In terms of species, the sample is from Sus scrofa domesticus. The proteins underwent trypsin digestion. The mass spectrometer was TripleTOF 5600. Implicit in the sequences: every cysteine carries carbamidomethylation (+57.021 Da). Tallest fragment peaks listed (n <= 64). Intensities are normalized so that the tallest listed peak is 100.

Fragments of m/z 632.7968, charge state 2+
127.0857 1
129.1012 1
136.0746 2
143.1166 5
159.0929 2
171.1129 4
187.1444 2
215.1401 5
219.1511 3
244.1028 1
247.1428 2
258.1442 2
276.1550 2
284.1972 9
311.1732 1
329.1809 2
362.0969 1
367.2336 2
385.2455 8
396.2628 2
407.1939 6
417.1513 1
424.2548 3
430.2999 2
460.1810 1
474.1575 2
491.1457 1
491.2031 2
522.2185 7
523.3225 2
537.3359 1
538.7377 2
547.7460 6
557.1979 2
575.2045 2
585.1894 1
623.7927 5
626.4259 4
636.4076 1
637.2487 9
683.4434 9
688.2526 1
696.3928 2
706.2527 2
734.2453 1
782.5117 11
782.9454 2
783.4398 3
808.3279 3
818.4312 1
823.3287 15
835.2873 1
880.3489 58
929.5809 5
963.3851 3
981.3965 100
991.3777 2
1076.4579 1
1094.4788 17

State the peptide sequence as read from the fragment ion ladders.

The precursor has m/z 632.7968 and charge 2+, which gives a neutral mass of 1263.579 Da.

y-ion series, C-terminus onward, starting at 19.018 (water plus a proton):
y2 276.1550: +257.1372 = a gap (could be E + K, or R + T, in either order)
y3 407.1939: +131.0389 = M
y4 522.2185: +115.0246 = D
y5 637.2487: +115.0302 = D
y6 823.3287: +186.0800 = W
y7 880.3489: +57.0202 = G
y8 981.3965: +101.0476 = T
y9 1094.4788: +113.0823 = L/I
What is left from the last y ion to MH+: 170.11 = a gap (could be A + V, or G + L/I, in either order)

With a proton (1.007) as the starting point, the b ladder from the N-terminus reads:
b2 171.1129: +170.1056 = a gap (could be A + V, or G + L/I, in either order)
b3 284.1972: +113.0843 = L/I
b4 385.2455: +101.0483 = T

Reading, N- to C-terminus: (170.1056 Da)LTGWDDM(257.1372 Da) (unresolved stretches are given as masses). L stands for leucine or isoleucine, which have the same mass.

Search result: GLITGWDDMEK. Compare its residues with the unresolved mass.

The gap of 170.1056 is GL, calculated 170.106.
The gap of 257.1372 is EK, calculated 257.138.
Its calculated mass is 1263.581 Da, and the precursor gives 1263.579.

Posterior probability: 99%
Peak annotations: y2 = 276.16 | y3 = 407.19 | y4 = 522.22 | y5 = 637.25 | y6 = 823.33 | y7 = 880.35 | y8 = 981.40 | y8²⁺ = 491.20 | y9 = 1094.48 | y9²⁺ = 547.75 | b2 = 171.11 | b3 = 284.20 | b4 = 385.25 | y1-H2O = 129.10 | y2-H2O = 258.14 | y8-H2O = 963.39 | y9-H2O = 1076.46 | y9-H2O²⁺ = 538.74 | b4-H2O = 367.23 | b5-H2O = 424.25 | a2 = 143.12 | precursor-H2O²⁺ = 623.79 | int(IT-CO) = 187.14 | int(IT) = 215.14 | int(TGWD) = 460.18 | int(GWDD) = 474.16 | int(DDME) = 491.15 | imm W = 159.09